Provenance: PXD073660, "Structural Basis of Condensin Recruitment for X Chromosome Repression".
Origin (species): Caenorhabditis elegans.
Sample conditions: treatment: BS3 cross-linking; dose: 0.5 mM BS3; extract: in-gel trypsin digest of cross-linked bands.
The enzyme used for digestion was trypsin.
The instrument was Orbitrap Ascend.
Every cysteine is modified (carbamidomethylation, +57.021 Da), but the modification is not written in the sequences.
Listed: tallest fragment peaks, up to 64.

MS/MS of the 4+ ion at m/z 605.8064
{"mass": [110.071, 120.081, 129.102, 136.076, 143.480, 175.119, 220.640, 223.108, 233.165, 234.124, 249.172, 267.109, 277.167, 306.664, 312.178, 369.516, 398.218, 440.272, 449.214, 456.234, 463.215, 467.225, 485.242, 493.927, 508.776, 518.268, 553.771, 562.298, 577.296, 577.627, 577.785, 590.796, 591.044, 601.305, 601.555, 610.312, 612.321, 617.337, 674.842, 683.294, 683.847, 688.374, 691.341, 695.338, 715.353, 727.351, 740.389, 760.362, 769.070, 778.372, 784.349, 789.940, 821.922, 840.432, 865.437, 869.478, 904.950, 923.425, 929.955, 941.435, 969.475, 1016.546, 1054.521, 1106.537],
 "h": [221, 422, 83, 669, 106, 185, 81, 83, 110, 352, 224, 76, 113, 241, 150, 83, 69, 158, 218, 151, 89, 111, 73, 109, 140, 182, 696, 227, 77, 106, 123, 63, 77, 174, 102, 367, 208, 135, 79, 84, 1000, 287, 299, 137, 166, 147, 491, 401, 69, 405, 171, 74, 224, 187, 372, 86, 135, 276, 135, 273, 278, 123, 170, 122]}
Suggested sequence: [+26.0157]-IHGDLESYIFLHELDGDKHR (confidence 45%)
Neutral mass: 2419.196 Da
Labelled peaks: {"H immonium": 110.071, "F immonium": 120.081, "Y immonium": 136.076, "y1": 175.119, "y3++": 220.640, "a2": 249.172, "internal-HE": 267.109, "b2": 277.167, "y5++": 306.664, "y2": 312.178, "y9+++": 369.516, "internal-FLH": 398.218, "y3": 440.272, "b4": 449.214, "y11+++": 456.234, "y8++": 485.242, "y12+++": 493.927, "y9++": 553.771, "b5": 562.298, "y14+++": 577.296, "y14+++ 13C": 577.627, "precursor-NH3++++": 601.555, "y10++": 610.312, "y5": 612.321, "y11-H2O++": 674.842, "y11++": 683.847, "b6": 691.341, "y18+++": 715.353, "y6": 727.351, "y12++": 740.389, "b7-H2O": 760.362, "b7": 778.372, "y13++": 821.922, "y7": 840.432, "y14++": 865.437, "b15++": 904.950, "b8-H2O": 923.425, "y15++": 929.955, "b8": 941.435, "y8": 969.475, "b9": 1054.521, "y9": 1106.537}